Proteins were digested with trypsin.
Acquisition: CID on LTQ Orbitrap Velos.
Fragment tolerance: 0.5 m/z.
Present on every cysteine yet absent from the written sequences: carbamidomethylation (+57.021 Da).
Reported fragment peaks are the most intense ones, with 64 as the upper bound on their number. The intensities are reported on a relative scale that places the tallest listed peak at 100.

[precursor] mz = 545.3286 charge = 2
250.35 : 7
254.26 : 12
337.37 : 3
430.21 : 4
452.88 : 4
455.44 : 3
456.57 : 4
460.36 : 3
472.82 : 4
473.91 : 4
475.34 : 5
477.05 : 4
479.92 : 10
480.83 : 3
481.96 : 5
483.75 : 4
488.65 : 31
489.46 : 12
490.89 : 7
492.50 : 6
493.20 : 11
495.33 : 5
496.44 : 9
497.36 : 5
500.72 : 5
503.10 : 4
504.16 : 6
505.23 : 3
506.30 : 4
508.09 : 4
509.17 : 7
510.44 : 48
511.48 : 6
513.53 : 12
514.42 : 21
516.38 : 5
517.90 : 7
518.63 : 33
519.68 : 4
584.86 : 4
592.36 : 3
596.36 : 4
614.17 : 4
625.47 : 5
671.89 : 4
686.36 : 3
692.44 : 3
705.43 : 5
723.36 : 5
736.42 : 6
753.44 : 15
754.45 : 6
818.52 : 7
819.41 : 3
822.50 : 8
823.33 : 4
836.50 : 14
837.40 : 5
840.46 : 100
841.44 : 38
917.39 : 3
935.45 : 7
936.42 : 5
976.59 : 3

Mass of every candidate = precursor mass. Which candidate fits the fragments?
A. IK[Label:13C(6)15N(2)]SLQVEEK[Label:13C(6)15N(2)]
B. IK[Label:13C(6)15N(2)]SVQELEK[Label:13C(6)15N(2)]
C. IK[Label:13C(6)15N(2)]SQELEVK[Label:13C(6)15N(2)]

Option C. Matched b and y ions: 7 for A, 7 for B and 11 for C.

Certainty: 99%
Peak annotations: 250.35 b2, 254.26 y2, 337.37 b3, 479.92 y8-H2O²⁺, 488.65 y8²⁺, 496.44 y4, 625.47 y5, 736.42 y6-NH3, 753.44 y6, 754.45 y6 M+1, 818.52 b7-H2O, 822.50 y7-H2O, 823.33 y7-H2O M+1, 836.50 b7, 837.40 b7 M+1, 840.46 y7, 841.44 y7 M+1, 976.59 y8